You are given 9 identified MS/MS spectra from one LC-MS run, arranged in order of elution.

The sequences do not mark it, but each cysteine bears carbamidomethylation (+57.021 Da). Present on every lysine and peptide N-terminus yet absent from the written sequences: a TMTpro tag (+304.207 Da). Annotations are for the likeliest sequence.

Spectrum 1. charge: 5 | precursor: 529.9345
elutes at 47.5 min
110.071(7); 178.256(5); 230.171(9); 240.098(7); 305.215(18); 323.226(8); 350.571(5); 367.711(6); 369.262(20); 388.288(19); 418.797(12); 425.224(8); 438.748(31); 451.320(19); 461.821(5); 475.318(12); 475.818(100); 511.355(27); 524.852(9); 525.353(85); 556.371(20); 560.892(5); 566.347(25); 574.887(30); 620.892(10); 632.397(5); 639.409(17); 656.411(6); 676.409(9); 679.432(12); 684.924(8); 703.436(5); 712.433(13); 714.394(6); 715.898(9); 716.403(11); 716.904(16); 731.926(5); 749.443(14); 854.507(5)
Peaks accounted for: y1 451.320; y2 566.347; y3 679.432; y4++ 556.371; y5++ 620.892; y6++ 684.924; y7++ 749.443; b1++ 369.262; b2++ 418.797; b3++ 475.818; b4++ 525.353; b5++ 574.887; b6++ 639.409; b7++ 703.436; b9+++ 656.411; y6-NH3++ 676.409; whole tag 305.215
Best match: KVNVVEQEKIDK
Reliability: near certain, 99%
Molecular formula: C94[13C]28H209N21[15N]8O33; Matched intensity: 64%; Bond coverage: 11 of 11; Neutral mass: 2644.636 Da; Order taken from the database: none

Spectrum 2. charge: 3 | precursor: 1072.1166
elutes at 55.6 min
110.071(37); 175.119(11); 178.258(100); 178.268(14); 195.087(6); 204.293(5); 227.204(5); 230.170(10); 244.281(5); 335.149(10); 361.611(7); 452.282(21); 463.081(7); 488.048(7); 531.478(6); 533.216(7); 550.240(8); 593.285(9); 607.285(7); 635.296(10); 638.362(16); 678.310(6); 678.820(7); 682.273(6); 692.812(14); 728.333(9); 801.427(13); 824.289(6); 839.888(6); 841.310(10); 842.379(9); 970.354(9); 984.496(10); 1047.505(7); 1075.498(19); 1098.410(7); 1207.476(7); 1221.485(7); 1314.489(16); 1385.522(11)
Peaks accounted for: y1 175.119; y2 335.149; y4 550.240; y6 841.310; y7 970.354; y8 1098.410; y10 1314.489; y11 1385.522; b1 452.282; b2 638.362; b3 801.427; b6 1075.498; b8++ 635.296; y4-NH3 533.216; y6-NH3 824.289; a6 1047.505; HG internal 195.087; imm. H 110.071
Best match: FWYGGCHGNANNFASEQECMNTCR
Reliability: near certain, 99%
Molecular formula: C128[13C]7H193N39[15N]2O43S4; Matched intensity: 46%; Bond coverage: 13 of 23; Neutral mass: 3213.328 Da; Order taken from the database: G4-C6, H7-G8, N9-F13, S15-E16, C19-M20, N21-T22

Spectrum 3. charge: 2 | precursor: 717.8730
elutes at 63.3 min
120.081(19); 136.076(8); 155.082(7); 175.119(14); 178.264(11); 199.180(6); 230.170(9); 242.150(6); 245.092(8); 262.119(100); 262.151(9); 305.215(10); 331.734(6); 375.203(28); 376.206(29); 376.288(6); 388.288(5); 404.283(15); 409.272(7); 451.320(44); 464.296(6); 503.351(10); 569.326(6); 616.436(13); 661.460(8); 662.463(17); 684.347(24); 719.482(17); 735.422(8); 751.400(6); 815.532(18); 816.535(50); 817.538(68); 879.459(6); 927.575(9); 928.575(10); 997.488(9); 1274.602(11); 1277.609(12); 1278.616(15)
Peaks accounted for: y1 175.119; y5 684.347; b4 751.400; b5 879.459; imm. F 120.081; imm. Y 136.076; whole tag 305.215
Best match: SLMDQYFAR
Reliability: very likely, 90%
Molecular formula: C58[13C]7H100N14[15N]2O18S; Matched intensity: 13%; Bond coverage: 3 of 8; Neutral mass: 1433.731 Da; Order taken from the database: S1-D4, Y6-A8

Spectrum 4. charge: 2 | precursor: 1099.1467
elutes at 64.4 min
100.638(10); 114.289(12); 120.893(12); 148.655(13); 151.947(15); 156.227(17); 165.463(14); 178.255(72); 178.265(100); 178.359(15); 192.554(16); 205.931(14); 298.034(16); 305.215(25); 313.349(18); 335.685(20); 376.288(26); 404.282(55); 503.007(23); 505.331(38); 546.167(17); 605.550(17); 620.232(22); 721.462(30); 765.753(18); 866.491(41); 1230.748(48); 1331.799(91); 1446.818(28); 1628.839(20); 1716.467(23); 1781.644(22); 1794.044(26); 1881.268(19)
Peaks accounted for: y3 721.462; y8 1230.748; y9 1331.799; y10 1446.818; b1 404.282; b2 505.331; b5 866.491; a1 376.288; whole tag 305.215
Best match: VTFVDTPGIIENRK
Reliability: very likely, 90%
Molecular formula: C87[13C]14H167N21[15N]4O28; Matched intensity: 40%; Bond coverage: 6 of 13; Neutral mass: 2196.279 Da; Order taken from the database: F3-V4, P7-E11, N12-K14

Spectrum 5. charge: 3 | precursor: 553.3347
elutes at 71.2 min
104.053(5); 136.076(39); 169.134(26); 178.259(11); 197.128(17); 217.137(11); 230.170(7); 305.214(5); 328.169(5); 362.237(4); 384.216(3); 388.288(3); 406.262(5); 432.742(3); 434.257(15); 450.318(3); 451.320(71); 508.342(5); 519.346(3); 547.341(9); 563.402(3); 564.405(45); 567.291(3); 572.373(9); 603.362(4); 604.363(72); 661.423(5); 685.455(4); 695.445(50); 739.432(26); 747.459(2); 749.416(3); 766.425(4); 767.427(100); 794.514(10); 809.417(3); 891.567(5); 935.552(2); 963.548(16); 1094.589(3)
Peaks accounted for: y1 451.320; y2 564.405; y3 695.445; y4 794.514; y5 891.567; b1 434.257; b2 547.341; b3 604.363; b4 767.427; b6 963.548; b7 1094.589; b4-H2O 749.416; a1 406.262; a2 519.346; a4 739.432; a6 935.552; PV-CO internal 169.134; PV internal 197.128; PVM internal 328.169; imm. M 104.053; imm. Y 136.076; whole tag 305.214
Best match: EIGYPVMIK
Reliability: near certain, 99%
Molecular formula: C65[13C]14H130N12[15N]4O19S; Matched intensity: 86%; Bond coverage: 8 of 8; Neutral mass: 1656.982 Da; Order taken from the database: none

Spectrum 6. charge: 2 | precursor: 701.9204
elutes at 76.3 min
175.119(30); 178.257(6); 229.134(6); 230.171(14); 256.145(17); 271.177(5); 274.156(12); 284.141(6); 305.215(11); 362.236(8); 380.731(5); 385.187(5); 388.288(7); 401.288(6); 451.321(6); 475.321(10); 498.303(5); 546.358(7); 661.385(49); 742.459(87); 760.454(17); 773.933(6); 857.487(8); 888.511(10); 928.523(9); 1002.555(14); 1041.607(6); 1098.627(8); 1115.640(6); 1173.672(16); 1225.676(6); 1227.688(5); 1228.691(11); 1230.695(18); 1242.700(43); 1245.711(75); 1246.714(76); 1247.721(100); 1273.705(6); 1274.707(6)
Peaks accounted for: y1 175.119; y3 401.288; y6 742.459; y7 857.487; y8 928.523; y9 1041.607; b1 362.236; b2 475.321; b3 546.358; b4 661.385; b5 760.454; b6 888.511; b7 1002.555; b8 1115.640; y2-NH3 271.177; y4-NH3 498.303; whole tag 305.215
Best match: GLADVQNLLR
Reliability: near certain, 99%
Molecular formula: C55[13C]7H108N16[15N]2O18; Matched intensity: 39%; Bond coverage: 9 of 9; Neutral mass: 1401.826 Da; Order taken from the database: none

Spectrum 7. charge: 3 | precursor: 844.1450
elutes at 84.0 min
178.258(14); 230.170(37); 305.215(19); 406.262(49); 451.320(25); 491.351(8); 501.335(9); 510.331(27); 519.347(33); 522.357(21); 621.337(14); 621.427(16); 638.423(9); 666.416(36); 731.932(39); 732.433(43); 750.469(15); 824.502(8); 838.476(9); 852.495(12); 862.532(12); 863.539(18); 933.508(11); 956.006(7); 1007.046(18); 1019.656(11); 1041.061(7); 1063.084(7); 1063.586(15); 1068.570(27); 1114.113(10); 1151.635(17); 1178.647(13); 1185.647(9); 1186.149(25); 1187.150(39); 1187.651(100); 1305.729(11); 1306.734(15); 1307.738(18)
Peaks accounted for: y1 451.320; y2 522.357; y3 621.427; y4 750.469; y6 1019.656; y6++ 510.331; y10++ 731.932; y15++ 1063.084; b1 406.262; b2 519.347; b3 666.416; b4 852.495; b6 1068.570; b2-H2O 501.335; a2 491.351; a3 638.423; a4 824.502; precursor-NH3+++ 838.476; whole tag 305.215; y10++ iso1 732.433; y15++ iso1 1063.586
Best match: TIFWTDSQLDRIEVAK
Reliability: near certain, 99%
Molecular formula: C103[13C]14H186N24[15N]4O33; Matched intensity: 53%; Bond coverage: 10 of 15; Neutral mass: 2529.413 Da; Order taken from the database: T5-D6, S7-D10, R11-I12

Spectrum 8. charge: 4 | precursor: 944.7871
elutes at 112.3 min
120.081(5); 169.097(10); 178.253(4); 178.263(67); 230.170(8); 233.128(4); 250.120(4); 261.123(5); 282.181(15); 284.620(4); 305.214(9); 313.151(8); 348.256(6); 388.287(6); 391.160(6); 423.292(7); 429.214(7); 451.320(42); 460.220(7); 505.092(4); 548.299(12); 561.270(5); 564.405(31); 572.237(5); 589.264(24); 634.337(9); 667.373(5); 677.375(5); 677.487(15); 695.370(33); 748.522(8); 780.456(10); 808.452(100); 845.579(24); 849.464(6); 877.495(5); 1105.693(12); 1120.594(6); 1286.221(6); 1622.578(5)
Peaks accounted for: y1 451.320; y2 564.405; y3 677.487; y4 748.522; y5 845.579; y5++ 423.292; y7 1105.693; b2 548.299; b3 695.370; b4 808.452; b7 1120.594; a3 667.373; a4 780.456; PA internal 169.097; PY-CO internal 233.128; PY internal 261.123; PAL internal 282.181; PTN internal 313.151; NFE internal 391.160; PYPA internal 429.214; PTNF internal 460.220; PTNFE internal 589.264; EKD internal 677.375; imm. F 120.081; whole tag 305.214
Best match: NEFIPTNFEILSLEKDATPYPALIK
Reliability: very likely, 90%
Molecular formula: C158[13C]21H282N32[15N]6O49; Matched intensity: 74%; Bond coverage: 10 of 24; Neutral mass: 3775.119 Da; Order taken from the database: N1-E2, P5-N7, F8-T18, P19-Y20

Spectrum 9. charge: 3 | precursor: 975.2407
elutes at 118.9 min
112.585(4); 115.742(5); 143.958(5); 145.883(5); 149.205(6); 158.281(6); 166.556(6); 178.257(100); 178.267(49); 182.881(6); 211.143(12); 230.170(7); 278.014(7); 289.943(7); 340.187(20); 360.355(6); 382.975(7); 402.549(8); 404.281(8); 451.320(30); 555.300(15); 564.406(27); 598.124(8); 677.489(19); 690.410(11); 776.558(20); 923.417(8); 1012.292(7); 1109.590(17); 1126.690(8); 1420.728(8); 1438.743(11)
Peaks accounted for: y1 451.320; y2 564.406; y3 677.489; y4 776.558; b1 404.281; b4 690.410; b8 1109.590; b11 1438.743; b11-H2O 1420.728; EPL internal 340.187
Best match: VSAQNTFGISEPLEVASIVIIK
Reliability: very likely, 90%
Molecular formula: C121[13C]14H225N27[15N]4O39; Matched intensity: 37%; Bond coverage: 8 of 21; Neutral mass: 2922.700 Da; Order taken from the database: S2-Q4, N5-G8, I9-E11, P12-I18

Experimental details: organism=Mus musculus. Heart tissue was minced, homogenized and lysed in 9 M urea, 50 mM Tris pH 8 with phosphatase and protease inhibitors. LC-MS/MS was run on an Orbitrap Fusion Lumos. The sample: material: heart. Digestion enzyme: trypsin. Spectra were recorded on Orbitrap Fusion Lumos using HCD fragmentation.